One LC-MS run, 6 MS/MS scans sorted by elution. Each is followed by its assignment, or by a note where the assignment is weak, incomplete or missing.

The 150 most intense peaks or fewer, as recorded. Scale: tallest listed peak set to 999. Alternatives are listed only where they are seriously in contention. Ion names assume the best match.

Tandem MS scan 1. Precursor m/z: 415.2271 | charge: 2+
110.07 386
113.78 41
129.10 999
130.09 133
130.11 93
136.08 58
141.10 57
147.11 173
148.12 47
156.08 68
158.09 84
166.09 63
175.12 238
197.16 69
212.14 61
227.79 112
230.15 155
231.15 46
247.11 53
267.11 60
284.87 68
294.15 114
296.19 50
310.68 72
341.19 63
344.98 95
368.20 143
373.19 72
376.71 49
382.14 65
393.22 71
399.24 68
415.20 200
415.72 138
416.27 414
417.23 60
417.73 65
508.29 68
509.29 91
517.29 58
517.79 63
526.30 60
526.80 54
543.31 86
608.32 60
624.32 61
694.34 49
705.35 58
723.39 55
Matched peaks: no ion series assigned
Best hit: unidentified

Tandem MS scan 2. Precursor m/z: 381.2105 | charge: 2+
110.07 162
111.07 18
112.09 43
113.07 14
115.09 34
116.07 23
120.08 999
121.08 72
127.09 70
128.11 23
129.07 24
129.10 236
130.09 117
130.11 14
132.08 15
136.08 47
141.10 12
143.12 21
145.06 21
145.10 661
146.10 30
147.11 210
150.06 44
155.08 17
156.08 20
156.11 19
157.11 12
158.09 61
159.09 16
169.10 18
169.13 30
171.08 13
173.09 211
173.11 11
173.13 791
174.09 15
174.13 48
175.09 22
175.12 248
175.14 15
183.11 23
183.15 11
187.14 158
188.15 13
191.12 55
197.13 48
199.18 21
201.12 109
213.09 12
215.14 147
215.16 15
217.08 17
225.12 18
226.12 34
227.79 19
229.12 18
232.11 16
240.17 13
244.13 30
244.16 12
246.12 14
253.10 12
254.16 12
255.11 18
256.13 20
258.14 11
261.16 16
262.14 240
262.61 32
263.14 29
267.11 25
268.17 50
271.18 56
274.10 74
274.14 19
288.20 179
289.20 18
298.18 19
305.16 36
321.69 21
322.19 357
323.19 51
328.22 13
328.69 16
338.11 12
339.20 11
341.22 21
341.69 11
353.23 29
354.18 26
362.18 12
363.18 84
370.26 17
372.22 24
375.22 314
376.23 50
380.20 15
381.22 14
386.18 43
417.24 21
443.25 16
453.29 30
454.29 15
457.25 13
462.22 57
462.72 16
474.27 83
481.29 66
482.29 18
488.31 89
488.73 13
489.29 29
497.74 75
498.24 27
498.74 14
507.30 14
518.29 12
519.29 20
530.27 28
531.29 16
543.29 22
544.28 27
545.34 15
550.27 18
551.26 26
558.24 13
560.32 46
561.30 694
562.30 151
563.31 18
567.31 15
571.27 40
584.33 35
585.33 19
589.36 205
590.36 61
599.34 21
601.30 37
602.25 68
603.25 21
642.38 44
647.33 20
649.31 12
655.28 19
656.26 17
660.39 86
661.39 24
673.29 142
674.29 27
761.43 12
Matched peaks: 175.12 y1+, 288.20 y2+, 417.24 y3+, 474.27 y4+, 561.30 y5+, 201.12 b2+, 157.11 y1-H2O+, 158.09 y1-NH3+, 271.18 y2-NH3+, 543.29 y5-H2O+, 544.28 y5-NH3+, 328.69 y6-H2O++, 183.11 b2-H2O+, 173.13 a2+, 258.14 int LSG, 274.10 int SGE, 112.09 imm. R-NH3, 174.13 a2+ 13C, 175.14 a2+ 13C2, 289.20 y2+ 13C, 562.30 y5+ 13C, 563.31 y5+ 13C2
Best hit: SLSGELR
ID confidence: 75%
Competing matches: other 25%

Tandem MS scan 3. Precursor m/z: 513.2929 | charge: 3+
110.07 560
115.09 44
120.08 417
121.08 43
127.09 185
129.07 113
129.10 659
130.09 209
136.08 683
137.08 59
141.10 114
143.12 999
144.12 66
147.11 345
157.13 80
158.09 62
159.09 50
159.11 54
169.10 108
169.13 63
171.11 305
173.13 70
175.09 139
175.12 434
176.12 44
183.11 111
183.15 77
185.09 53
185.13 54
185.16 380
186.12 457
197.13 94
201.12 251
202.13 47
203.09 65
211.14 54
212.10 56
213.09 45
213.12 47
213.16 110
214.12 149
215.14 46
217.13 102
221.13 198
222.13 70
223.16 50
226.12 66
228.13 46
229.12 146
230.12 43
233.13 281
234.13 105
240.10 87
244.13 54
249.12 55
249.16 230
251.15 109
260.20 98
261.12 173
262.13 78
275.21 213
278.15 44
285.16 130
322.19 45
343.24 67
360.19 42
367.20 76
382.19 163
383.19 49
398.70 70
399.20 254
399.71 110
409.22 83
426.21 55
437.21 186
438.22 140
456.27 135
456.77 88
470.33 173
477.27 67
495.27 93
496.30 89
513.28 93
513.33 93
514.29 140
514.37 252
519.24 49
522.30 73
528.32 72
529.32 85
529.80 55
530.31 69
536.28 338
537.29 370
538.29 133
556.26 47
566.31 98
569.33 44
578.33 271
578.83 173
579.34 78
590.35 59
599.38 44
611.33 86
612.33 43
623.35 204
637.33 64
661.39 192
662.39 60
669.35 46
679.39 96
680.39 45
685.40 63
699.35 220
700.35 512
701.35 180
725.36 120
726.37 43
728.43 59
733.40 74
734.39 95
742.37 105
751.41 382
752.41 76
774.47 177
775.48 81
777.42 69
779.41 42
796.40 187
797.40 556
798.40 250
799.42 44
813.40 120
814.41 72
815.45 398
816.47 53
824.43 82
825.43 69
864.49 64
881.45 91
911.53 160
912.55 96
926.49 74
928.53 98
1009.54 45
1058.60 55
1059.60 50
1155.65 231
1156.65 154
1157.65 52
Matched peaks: no ion series assigned
Best hit: unidentified

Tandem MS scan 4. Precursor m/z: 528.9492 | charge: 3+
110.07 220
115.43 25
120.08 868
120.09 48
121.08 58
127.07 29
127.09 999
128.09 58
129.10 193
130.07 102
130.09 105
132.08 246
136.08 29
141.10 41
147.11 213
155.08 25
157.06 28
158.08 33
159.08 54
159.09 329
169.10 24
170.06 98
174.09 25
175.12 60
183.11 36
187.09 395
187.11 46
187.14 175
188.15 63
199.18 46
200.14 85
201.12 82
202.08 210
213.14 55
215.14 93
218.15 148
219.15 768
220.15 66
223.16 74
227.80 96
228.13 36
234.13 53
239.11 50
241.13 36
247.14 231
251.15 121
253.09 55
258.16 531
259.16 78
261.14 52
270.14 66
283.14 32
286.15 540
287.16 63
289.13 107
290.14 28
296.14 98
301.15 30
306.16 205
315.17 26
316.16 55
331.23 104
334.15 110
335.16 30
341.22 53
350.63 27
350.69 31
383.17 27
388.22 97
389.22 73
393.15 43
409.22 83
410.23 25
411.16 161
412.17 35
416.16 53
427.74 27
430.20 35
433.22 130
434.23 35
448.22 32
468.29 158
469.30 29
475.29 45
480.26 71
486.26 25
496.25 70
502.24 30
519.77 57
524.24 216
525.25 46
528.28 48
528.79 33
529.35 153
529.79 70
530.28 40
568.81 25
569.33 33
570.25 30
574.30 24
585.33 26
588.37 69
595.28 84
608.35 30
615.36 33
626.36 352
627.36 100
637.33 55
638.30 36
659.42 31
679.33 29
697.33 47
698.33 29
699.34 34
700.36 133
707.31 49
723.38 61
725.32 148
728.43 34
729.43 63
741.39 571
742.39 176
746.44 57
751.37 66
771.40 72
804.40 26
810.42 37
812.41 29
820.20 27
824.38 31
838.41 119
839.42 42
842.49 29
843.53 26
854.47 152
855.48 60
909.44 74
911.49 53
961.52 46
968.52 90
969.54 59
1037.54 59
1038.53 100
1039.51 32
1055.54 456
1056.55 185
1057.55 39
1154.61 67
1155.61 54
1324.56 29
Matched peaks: no ion series assigned
Best hit: no reliable match
Some peaks fit a peptide that may have been co-isolated: VWFVSNIDGTHIAK/3 at m/z 529.61, with 147.11 y1+, 218.15 y2+, 286.15 b2+, 331.23 y3+, 433.22 b3+, 468.29 y4+, 626.36 y6+, 741.39 y7+, 854.47 y8+, 968.52 y9+, 1055.54 y10+, 1154.61 y11+

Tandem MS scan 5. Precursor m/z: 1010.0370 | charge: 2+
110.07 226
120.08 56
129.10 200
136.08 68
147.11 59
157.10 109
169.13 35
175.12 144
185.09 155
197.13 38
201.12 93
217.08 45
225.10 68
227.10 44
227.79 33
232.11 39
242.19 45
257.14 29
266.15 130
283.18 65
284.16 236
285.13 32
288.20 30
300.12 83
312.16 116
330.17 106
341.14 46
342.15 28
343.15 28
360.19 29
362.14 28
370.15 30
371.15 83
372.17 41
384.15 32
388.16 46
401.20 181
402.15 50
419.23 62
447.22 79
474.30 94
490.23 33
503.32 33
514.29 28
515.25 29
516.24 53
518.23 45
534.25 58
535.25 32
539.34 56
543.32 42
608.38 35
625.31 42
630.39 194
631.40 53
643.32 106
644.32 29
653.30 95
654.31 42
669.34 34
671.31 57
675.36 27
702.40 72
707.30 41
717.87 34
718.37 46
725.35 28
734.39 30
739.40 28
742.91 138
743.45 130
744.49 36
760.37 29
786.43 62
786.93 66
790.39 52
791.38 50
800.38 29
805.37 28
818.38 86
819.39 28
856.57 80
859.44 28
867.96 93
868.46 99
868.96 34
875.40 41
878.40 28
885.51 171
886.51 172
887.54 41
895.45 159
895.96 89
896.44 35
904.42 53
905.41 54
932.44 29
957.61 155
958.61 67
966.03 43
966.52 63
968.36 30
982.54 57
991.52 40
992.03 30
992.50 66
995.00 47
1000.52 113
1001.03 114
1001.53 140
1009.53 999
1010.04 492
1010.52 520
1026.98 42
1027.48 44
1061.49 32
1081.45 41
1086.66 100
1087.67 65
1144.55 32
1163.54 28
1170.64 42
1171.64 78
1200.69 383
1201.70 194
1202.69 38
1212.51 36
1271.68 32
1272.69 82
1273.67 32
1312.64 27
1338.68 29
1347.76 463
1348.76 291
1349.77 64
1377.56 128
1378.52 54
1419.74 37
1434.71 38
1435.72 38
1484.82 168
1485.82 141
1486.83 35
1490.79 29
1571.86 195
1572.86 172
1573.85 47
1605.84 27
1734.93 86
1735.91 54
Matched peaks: no ion series assigned
Best hit: no reliable match
Some peaks fit a peptide that may have been co-isolated: SPVYSHFNETLLGVSVIR/2 at m/z 1009.54, with 175.12 y1+, 185.09 b2+, 284.16 b3+, 288.20 y2+, 447.22 b4+, 474.30 y4+, 534.25 b5+, 630.39 y6+, 671.31 b6+, 818.38 b7+, 957.61 y9+, 1086.66 y10+, 1200.69 y11+, 1347.76 y12+, 1484.82 y13+, 1571.86 y14+, 1734.93 y15+

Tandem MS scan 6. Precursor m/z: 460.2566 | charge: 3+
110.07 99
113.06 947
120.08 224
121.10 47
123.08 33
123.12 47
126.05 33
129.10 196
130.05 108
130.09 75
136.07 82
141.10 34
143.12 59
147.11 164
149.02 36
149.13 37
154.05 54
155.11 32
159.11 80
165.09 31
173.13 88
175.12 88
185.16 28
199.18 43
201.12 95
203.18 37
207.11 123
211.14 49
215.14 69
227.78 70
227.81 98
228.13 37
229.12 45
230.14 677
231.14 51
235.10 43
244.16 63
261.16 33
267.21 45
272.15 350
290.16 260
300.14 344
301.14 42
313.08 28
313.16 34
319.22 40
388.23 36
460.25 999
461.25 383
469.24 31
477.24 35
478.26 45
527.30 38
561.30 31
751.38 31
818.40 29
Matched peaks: no ion series assigned
Best hit: no confident match

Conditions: Organism of origin: Mus musculus. The study asks how changes in global protein synthesis rates alter protein degradation and dilution rates in mammalian cells. It combines live-cell imaging and modelling with label-free proteomics of mouse fibroblasts (NIH/3T3) and mouse embryonic stem cells (CGR8) treated with cycloheximide or DMSO vehicle. Proteins were digested with trypsin. Instrument: Orbitrap Exploris 480, HCD.